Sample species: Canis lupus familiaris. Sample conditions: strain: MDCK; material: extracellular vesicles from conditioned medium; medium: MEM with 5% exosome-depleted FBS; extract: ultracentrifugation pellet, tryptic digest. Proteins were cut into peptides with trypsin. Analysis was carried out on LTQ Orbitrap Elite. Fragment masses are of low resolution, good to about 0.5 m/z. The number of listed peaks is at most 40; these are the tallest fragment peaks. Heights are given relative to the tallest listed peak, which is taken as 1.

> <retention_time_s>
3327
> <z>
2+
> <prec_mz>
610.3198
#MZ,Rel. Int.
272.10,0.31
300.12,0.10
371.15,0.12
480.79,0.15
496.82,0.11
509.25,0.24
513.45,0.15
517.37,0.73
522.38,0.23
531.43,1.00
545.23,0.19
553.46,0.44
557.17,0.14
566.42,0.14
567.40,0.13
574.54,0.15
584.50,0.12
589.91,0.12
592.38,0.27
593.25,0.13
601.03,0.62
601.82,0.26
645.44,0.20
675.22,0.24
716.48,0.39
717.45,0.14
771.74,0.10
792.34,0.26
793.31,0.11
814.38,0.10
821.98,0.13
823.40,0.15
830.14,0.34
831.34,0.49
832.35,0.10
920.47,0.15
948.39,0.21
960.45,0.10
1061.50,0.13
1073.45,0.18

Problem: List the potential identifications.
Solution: SATEDAQTLRK, probability 0.99

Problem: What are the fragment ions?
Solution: 371.15: b4-H2O; 480.79: y8^2; 517.37: y4; 531.43: y9^2; 557.17: b6-H2O; 601.03: precursor-H2O^2; 645.44: y5; 716.48: y6; 717.45: y6 M+1; 831.34: y7; 832.35: y7 M+1; 960.45: y8; 1061.50: y9; 1073.45: b10

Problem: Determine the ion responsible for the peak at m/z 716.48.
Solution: That peak, m/z 716.48, is y6: the last 6 residues (AQTLRK), charge 1+.

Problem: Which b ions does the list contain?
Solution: b10.